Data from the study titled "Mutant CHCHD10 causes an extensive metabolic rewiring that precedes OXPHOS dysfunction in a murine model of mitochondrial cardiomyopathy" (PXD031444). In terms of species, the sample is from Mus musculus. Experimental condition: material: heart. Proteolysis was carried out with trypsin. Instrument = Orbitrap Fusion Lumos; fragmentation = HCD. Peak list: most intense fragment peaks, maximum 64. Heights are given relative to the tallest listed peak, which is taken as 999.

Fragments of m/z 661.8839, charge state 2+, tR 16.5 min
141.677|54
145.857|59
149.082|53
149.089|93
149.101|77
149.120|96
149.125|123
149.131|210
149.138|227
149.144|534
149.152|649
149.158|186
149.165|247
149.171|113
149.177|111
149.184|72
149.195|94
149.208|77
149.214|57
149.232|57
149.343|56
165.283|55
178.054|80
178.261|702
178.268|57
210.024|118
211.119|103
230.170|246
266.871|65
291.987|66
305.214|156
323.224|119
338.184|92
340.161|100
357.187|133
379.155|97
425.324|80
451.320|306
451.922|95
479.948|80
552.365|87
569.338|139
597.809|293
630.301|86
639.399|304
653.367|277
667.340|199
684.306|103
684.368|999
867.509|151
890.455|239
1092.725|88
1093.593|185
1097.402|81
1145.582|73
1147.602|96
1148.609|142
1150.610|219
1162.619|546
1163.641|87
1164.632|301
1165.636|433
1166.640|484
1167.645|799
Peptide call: RAEVLDSTK(+304.21) (99%)
Error: +0.5 ppm
Matched intensity: 24%
Protein: Cytochrome b-c1 complex subunit Rieske, mitochondrial (Uqcrfs1, Q9CR68)
Organism: Mus musculus
Measured neutral mass: 1321.753 Da
Explained peaks:
141.677|54 [unassigned]
145.857|59 [unassigned]
149.082|53 [unassigned]
149.089|93 [unassigned]
149.101|77 [unassigned]
149.120|96 [unassigned]
149.125|123 [unassigned]
149.131|210 [unassigned]
149.138|227 [unassigned]
149.144|534 [unassigned]
149.152|649 [unassigned]
149.158|186 [unassigned]
149.165|247 [unassigned]
149.171|113 [unassigned]
149.177|111 [unassigned]
149.184|72 [unassigned]
149.195|94 [unassigned]
149.208|77 [unassigned]
149.214|57 [unassigned]
149.232|57 [unassigned]
149.343|56 [unassigned]
165.283|55 [unassigned]
178.054|80 [unassigned]
178.261|702 [unassigned]
178.268|57 [unassigned]
210.024|118 [unassigned]
211.119|103 [b2-NH3]
230.170|246 [unassigned]
266.871|65 [unassigned]
291.987|66 [unassigned]
305.214|156 [cleaved tag]
323.224|119 [unassigned]
338.184|92 [unassigned]
340.161|100 [b3-NH3]
357.187|133 [b3]
379.155|97 [unassigned]
425.324|80 [unassigned]
451.320|306 [y1]
451.922|95 [unassigned]
479.948|80 [unassigned]
552.365|87 [y2]
569.338|139 [b5]
597.809|293 [unassigned]
630.301|86 [unassigned]
639.399|304 [y3]
653.367|277 [precursor-NH3 2+]
667.340|199 [b6-NH3]
684.306|103 [unassigned]
684.368|999 [b6]
867.509|151 [y5]
890.455|239 [unassigned]
1092.725|88 [unassigned]
1093.593|185 [unassigned]
1097.402|81 [unassigned]
1145.582|73 [unassigned]
1147.602|96 [unassigned]
1148.609|142 [unassigned]
1150.610|219 [unassigned]
1162.619|546 [unassigned]
1163.641|87 [unassigned]
1164.632|301 [unassigned]
1165.636|433 [unassigned]
1166.640|484 [unassigned]
1167.645|799 [unassigned]